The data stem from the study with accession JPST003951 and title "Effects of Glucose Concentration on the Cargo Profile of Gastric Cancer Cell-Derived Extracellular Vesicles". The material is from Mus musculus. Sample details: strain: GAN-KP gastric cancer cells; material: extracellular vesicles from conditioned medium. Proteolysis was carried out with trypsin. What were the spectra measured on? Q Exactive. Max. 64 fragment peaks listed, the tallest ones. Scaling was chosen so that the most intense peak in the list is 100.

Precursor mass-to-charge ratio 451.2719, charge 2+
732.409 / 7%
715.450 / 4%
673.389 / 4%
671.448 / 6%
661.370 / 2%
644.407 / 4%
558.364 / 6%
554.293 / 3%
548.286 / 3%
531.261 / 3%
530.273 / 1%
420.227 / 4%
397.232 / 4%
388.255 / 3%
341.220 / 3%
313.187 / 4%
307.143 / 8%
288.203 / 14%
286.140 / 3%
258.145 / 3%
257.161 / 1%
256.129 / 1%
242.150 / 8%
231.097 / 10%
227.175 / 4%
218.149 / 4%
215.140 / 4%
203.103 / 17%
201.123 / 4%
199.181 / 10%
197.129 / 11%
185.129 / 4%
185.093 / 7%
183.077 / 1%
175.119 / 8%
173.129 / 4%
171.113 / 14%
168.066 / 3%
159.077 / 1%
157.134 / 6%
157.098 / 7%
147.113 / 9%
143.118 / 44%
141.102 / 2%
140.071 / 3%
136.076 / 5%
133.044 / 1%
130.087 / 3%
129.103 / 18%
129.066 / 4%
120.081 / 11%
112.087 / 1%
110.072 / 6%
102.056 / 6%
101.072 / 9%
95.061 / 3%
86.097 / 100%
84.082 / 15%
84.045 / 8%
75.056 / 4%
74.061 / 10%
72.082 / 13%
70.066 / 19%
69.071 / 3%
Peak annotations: 147.11: y(1) +K, 218.15: y(2) +A, 388.26: y(4) +GI, 558.36: y(6) +GL, 671.45: y(7) +L, 231.10: b(2) +TE, 129.10: y(1)-H2O, 130.09: y(1)-NH3, 201.12: y(2)-NH3, 74.06: a(1), 203.10: a(2), 242.15: int GIA, 341.22: int LGLG, 84.05: imm. E-H2O, 84.08: imm. K-NH3, 86.10: imm. L/I, 102.06: imm. E
Top candidate: TELGLGIAK (0.99)
Modified residues: none | Formula: C40H72N10O13 | Share of listed intensity explained: 44% | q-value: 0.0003 | Protein's organism: Mus musculus | Order taken from the database: T1-E2, G4-L5, G6-I7